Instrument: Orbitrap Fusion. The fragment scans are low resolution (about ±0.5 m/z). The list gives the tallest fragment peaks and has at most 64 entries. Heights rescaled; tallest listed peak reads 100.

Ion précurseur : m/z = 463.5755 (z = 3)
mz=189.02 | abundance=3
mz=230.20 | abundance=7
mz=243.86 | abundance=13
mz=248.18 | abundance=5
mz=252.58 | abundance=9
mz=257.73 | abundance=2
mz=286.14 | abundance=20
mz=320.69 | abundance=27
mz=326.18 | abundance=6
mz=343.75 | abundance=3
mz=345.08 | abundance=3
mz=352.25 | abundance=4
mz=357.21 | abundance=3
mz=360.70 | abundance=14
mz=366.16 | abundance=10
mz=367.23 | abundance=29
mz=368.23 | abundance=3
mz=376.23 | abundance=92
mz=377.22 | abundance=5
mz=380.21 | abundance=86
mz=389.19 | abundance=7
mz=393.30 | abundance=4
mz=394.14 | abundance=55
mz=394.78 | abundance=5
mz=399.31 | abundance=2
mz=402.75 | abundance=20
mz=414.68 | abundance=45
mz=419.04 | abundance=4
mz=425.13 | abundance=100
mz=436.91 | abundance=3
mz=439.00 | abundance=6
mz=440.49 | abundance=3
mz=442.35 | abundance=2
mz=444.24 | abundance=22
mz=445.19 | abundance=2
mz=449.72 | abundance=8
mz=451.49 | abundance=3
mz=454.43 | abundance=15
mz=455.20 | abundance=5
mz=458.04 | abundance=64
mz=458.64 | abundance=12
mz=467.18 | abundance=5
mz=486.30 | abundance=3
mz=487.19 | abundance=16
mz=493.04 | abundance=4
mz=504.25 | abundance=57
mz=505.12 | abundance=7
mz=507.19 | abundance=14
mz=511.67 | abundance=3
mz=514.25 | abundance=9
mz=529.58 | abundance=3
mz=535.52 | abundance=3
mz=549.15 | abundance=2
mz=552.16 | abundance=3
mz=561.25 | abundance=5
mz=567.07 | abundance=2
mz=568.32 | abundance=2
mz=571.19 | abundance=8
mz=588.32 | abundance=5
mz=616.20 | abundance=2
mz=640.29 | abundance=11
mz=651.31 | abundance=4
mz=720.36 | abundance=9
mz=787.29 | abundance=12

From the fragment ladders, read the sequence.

The precursor appears at m/z 463.5755 with charge 3+; its neutral mass is 1387.705 Da.

y ladder from the C-terminus, baseline water + proton = 19.018:
y1 376.23: +357.21 = K(+229.16)
y2 504.25: +128.02 = Q
y3 651.31: +147.06 = F
Between the last y ion and the whole peptide (MH+): 737.40 = an unassigned stretch

b ladder as read from the N-terminus, with a proton (1.007) as the base:
b1 367.23: +366.22 = H with the terminal +229.16
b2 514.25: +147.02 = F
b3 571.19: +56.94 = G

From b 571.19, y 651.31 and the neutral mass: 167.22 = an unassigned stretch

Partial sequence: (tmt)-HFG{167.22}FQK(tmt).

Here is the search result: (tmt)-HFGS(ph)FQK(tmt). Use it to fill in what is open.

167.22 = S(ph) (calculated 166.998)
Total: 1387.706 Da calculated, 1387.705 Da from the precursor.

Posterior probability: 0.99
Fragment ions:
y2^2+ 252.58
b3^2+ 286.14
b4-H3PO4^2+ 320.69
y4-H3PO4^2+ or b4-H2O^2+ 360.70
b1 367.23
b1 M+1 368.23
y1 376.23
y1 M+1 377.22
y5-H3PO4^2+ 389.19
b5-H3PO4^2+ 394.14
b6-H3PO4^2+ 458.64
y2-NH3 487.19
y2 504.25
y2 M+1 505.12
b6^2+ 507.19
y6^2+ 511.67
b2 514.25
b3 571.19
b4-H3PO4 640.29
y3 651.31
y4-H3PO4 or b4-H2O 720.36
b5-H3PO4 787.29